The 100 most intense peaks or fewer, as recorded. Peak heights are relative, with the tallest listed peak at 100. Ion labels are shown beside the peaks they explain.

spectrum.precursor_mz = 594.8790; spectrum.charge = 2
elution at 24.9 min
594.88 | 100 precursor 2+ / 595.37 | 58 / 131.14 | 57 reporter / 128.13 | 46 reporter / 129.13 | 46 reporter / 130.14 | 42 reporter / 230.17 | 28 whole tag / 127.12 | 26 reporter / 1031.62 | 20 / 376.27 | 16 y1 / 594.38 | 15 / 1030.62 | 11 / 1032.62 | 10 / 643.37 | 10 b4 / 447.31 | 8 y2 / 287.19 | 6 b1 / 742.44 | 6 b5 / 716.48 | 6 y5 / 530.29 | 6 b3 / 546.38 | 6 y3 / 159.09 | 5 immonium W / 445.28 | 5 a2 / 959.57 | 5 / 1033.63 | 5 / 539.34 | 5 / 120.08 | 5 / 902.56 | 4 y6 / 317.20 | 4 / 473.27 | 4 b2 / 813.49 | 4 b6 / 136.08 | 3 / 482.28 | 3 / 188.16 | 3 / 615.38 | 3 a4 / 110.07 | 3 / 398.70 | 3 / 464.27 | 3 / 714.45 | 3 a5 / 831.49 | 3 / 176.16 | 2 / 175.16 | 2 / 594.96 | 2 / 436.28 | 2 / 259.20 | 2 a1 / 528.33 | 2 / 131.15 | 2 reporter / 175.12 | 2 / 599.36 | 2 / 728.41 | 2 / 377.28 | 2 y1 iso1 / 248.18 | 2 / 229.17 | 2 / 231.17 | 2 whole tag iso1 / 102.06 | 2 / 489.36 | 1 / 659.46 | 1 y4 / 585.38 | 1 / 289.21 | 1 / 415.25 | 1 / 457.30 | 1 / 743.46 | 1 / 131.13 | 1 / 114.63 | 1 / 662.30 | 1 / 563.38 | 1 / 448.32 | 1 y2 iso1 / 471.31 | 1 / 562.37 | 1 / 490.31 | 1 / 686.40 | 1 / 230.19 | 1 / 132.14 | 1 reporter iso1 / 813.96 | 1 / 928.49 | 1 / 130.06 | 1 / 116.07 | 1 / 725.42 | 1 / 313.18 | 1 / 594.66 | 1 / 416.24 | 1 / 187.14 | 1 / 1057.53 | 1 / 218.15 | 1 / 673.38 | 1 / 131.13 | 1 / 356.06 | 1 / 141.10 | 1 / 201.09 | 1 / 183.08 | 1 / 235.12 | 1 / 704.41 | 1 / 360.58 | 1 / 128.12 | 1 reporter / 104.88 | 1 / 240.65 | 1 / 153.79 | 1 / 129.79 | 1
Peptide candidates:
  (tmt)-GWGLVAK(tmt) (confidence 0.99)
PTMs: a TMT 6/10/11-plex tag on the N-terminus and a TMT 6/10/11-plex tag on K7
Error: +0.2 ppm
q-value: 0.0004
Order not fixed by the main ion series: none

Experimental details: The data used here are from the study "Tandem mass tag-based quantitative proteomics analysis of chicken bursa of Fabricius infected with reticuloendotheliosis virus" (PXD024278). Organism: Gallus gallus. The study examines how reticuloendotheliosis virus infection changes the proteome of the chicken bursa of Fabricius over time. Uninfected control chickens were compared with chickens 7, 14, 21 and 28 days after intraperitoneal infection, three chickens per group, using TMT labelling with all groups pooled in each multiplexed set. Sample conditions: strain: specific-pathogen-free chicken; material: bursa of Fabricius; fraction: 5. Digestion was done with trypsin. Spectra from Q Exactive Plus, fragmentation method HCD.